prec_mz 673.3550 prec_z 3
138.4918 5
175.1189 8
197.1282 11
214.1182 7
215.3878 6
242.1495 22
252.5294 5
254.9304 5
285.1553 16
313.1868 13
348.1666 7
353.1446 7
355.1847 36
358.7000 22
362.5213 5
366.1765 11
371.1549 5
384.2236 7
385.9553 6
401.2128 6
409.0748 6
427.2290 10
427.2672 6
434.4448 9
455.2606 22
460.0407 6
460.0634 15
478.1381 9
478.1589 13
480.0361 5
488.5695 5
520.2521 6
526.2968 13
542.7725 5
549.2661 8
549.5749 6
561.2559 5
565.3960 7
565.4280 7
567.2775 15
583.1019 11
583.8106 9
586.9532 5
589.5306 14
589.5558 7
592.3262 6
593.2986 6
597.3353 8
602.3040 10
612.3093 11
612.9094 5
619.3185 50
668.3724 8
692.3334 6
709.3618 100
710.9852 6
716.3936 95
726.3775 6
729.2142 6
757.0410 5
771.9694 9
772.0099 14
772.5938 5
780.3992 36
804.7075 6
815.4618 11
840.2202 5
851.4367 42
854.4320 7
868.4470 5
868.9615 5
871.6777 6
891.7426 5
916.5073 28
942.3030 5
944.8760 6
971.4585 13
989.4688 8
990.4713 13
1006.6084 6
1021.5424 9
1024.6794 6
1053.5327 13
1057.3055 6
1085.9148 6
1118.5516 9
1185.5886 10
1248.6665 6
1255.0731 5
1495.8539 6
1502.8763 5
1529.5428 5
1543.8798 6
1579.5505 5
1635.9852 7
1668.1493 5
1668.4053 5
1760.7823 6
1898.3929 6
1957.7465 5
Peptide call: HVEPGVPDGTLTVPTTIER
Reliability: 0.90
Error: -2.4 ppm; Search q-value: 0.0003; From protein: Glucosidase II subunit alpha (CHLRE_03g190500v5, A0A2K3DYA8); Residues: 822-840; Organism: Chlamydomonas reinhardtii; Precursor neutral mass: 2017.043 Da; Stretches of unproven order: H1-E3, P4-G5, P7-T10, P14-E18
Annotation: y1 (175.1189); b3-18 (348.1666); y6^2 (358.7000); b3 (366.1765); internal-PDGT (371.1549); b5 (520.2521); b11-18^2 (542.7725); b12-18^2 (593.2986); b12^2 (602.3040); b6 (619.3185); y6 (716.3936); y7 (815.4618); y8 (916.5073); b10-18 (971.4585); b10 (989.4688); b12-18 (1185.5886)
Further peaks fit a co-eluting peptide: AAVAAAAAAAEQGLAAPPNPER [z=3] - b3 (242.1495); b4 (313.1868); b5 (384.2236); y3 (401.2128); b6 (455.2606); b7 (526.2968); b8 (597.3353); y5 (612.3093); b9 (668.3724); y6 (709.3618); y7 (780.3992); y8 (851.4367); b11 (868.4470); y10 (1021.5424); b13 (1053.5327)

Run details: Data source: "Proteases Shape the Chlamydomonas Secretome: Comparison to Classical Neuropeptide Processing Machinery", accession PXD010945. This one is from Chlamydomonas reinhardtii. Soluble mating secretome separated by SDS-PAGE, gel slices in-gel digested with trypsin; nanoUPLC C18 reversed-phase, 3-35% acetonitrile gradient, Orbitrap Fusion DDA; Mascot search. Conditions of this sample: material: soluble secretome of mating gametes; extract: SDS-PAGE gel slice, tryptic digest. The protein sample was treated with trypsin for digestion. The experiment used Orbitrap Fusion as its mass spectrometer.